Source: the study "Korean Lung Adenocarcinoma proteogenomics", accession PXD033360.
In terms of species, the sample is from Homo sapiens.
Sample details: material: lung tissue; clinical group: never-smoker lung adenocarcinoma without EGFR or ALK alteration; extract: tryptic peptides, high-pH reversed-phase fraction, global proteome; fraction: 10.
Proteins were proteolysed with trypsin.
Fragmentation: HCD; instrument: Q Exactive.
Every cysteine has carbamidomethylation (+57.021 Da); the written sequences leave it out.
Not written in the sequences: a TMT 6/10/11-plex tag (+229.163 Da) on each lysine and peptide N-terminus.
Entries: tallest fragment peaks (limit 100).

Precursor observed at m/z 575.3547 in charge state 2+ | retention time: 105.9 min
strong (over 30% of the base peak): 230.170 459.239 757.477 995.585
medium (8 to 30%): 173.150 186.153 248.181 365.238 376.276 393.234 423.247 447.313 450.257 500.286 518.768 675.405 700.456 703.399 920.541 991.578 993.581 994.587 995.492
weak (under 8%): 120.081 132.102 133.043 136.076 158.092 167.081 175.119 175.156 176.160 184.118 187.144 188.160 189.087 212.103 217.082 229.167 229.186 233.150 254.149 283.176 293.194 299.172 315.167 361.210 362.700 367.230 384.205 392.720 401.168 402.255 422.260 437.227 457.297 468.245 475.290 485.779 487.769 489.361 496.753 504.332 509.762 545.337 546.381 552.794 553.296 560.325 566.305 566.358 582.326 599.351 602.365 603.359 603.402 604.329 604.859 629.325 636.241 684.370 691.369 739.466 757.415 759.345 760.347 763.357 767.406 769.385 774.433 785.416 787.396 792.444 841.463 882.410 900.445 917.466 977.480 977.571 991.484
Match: YGPGVAK (prob. 99%)
Molecular formula: C48[13C]8H90N10[15N]2O13
Share of listed intensity explained: 45%
Bond coverage: 6 of 6
Source protein: Filamin-A (FLNA, P21333)
Protein positions: 775-781
Residues the ladder does not order: none
Ion assignments: 230.170 intact tag, 757.477 y6, 376.276 y1, 447.313 y2, 393.234 b1, 450.257 b2, 365.238 a1, 700.456 y5, 703.399 b5, 675.405 a5, 774.433 b6, 546.381 y3, 603.402 y4, 604.329 b4, 136.076 Imm-Y, 212.103 internal GPG, 422.260 a2, 254.149 internal PGV